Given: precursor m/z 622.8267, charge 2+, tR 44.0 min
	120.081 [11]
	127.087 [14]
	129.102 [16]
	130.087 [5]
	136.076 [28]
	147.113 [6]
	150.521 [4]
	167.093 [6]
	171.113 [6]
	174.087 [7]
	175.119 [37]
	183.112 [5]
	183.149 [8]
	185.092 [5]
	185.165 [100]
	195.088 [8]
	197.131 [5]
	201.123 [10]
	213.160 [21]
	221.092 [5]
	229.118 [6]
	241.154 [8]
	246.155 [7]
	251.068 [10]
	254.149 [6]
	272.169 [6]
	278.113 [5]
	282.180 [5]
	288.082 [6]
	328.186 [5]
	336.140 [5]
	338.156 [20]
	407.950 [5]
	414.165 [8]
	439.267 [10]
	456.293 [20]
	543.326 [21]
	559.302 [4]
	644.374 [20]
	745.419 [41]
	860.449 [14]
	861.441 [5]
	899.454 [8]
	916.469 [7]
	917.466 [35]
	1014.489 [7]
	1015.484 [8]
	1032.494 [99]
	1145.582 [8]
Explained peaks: y1 175.119; y2 246.155; y4 456.293; y5 543.326; y6 644.374; y7 745.419; y8 860.449; y9 917.466; y10 1032.494; y11 1145.582; b2 213.160; b3 328.186; y4-NH3 439.267; y9-H2O 899.454; y10-H2O 1014.489; a2 185.165; internal-SP 185.092; internal-LD-CO 201.123; internal-LD 229.118; internal-PIA 282.180; internal-DGD 288.082; y10-H2O M+1 1015.484
Match: VLDGDTTSPIAR [very strong, 99%]
Mass error: -1.6 ppm
Backbone bonds with an ion: 10 of 11
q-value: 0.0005
Protein's organism: Salpingoeca rosetta

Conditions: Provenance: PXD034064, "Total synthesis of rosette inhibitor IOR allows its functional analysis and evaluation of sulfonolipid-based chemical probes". Proteins were cut into peptides with trypsin.